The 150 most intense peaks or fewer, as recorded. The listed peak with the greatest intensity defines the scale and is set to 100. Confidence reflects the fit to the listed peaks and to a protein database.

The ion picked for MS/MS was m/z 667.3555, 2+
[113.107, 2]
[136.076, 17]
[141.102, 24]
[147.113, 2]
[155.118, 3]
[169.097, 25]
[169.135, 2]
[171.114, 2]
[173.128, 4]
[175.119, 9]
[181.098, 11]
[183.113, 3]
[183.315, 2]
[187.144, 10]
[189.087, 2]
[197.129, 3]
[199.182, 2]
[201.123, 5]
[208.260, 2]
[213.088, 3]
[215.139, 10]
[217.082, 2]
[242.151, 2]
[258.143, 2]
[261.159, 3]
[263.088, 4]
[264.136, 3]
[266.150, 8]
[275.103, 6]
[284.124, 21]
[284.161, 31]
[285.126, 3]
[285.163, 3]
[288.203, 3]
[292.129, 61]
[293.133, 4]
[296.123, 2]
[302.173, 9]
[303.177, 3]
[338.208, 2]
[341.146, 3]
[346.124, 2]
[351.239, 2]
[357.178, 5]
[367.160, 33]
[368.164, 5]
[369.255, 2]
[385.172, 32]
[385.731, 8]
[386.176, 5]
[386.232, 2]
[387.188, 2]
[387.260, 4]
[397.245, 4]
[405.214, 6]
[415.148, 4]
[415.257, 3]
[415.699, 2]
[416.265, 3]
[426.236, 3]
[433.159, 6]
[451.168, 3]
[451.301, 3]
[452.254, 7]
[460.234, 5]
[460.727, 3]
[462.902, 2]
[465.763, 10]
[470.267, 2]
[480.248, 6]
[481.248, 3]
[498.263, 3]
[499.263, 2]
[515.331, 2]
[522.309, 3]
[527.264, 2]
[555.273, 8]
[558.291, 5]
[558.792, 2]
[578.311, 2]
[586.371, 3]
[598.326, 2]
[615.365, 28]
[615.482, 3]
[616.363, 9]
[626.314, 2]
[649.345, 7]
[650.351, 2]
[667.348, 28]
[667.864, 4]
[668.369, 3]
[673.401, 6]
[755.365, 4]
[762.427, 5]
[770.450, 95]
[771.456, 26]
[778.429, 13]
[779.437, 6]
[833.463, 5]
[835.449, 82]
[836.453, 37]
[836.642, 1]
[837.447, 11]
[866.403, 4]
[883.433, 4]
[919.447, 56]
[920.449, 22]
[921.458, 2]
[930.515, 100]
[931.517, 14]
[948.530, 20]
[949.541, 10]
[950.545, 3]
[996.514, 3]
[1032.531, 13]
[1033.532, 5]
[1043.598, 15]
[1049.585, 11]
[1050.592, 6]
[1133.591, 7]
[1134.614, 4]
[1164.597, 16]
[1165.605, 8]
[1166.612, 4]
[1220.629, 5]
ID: LSTLC(mmts)PSAVLQR
Estimated probability: 99%
Modified residues: methylthio (MMTS) blocking on C5; Elemental formula: C56H100N16O17S2; Mass error: +5.3 ppm; Cleavages seen: 10 of 11; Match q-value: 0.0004; Source protein: Cullin-associated NEDD8-dissociated protein 1 (Cand1, P97536); Residues: 1130-1141; Species: Rattus norvegicus; Residues the ladder does not order: L10-Q11
Fragment matches: 173.128 [a2]; 175.119 [y1]; 183.113 [b2-H2O]; 201.123 [b2]; 284.161 [b3-H2O]; 285.163 [b3-H2O M+1]; 302.173 [b3]; 303.177 [b3 M+1]; 385.731 [y7²⁺]; 386.232 [y7²⁺ M+1]; 387.260 [a4]; 397.245 [b4-H2O]; 415.257 [b4]; 416.265 [y3]; 451.168 [STLC(mmts) internal]; 460.234 [y8²⁺]; 515.331 [y4]; 558.291 [y10-H2O²⁺]; 558.792 [y10-H2O²⁺ M+1]; 586.371 [y5]; 673.401 [y6]; 770.450 [y7]; 771.456 [y7 M+1]; 919.447 [y8]; 920.449 [y8 M+1]; 921.458 [y8 M+2]; 1032.531 [y9]; 1033.532 [y9 M+1]; 1133.591 [y10]; 1220.629 [y11]
Looks chimeric with: YQIPALAQAGFR (2+), giving 292.129 [b2]; 405.214 [b3]; 649.345 [y6]; 762.427 [y7]; 833.463 [y8]; 930.515 [y9]; 1043.598 [y10]

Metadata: Sample species: Rattus norvegicus. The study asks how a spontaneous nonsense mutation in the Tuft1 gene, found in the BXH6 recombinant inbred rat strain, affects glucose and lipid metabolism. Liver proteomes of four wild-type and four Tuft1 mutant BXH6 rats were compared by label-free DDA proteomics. Sample details: strain: BXH6 recombinant inbred; material: liver; genotype: wild type. Protease used: trypsin. The fragmentation method was HCD, and the measurements were made on Orbitrap Exploris 480.